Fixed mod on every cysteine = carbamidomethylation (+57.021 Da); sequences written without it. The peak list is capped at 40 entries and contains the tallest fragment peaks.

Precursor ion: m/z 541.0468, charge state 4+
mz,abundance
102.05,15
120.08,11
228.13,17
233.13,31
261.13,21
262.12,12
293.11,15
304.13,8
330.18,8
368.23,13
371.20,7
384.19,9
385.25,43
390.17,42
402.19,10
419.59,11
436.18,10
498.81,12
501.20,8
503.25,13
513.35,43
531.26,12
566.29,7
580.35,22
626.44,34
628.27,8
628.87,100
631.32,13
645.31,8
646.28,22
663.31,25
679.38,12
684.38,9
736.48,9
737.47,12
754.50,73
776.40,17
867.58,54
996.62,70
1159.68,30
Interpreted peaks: 385.25 y3 +PLR, 513.35 y4 +K, 626.44 y5 +I, 754.50 y6 +Q, 867.58 y7 +I, 996.62 y8 +E, 498.81 y8++, 1159.68 y9 +Y, 580.35 y9++, 628.87 y10++ +P, 419.59 y10+++, 228.13 b2 +VQ, 402.19 b4 +SS, 663.31 b6 +FN, 776.40 b7 +L, 368.23 y3-NH3, 737.47 y6-NH3, 684.38 y11-H2O++, 384.19 b4-H2O, 531.26 b5-H2O, 645.31 b6-H2O, 646.28 b6-NH3, 233.13 int. PY-CO, 261.13 int. PY, 262.12 int. FN, 293.11 int. YE, 371.20 int. EIQ, 390.17 int. EPY, 436.18 int. SSFN, 503.25 int. LEPY, 102.05 immonium E, 120.08 immonium F
Rank 1: VQSSFNLEPYEIQIKPLR [high, 99%]
Mods: none; Molecular formula: C99H157N25O29; Precursor error: +0.1 ppm; Matched intensity: 92%; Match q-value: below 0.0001

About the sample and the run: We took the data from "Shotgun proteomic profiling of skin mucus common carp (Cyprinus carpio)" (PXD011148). Organism: Cyprinus carpio. Sample details: material: skin mucus; treatment: non-exposed control; group: non-exposed control. Proteins were proteolysed with trypsin. These spectra were measured on TripleTOF 5600.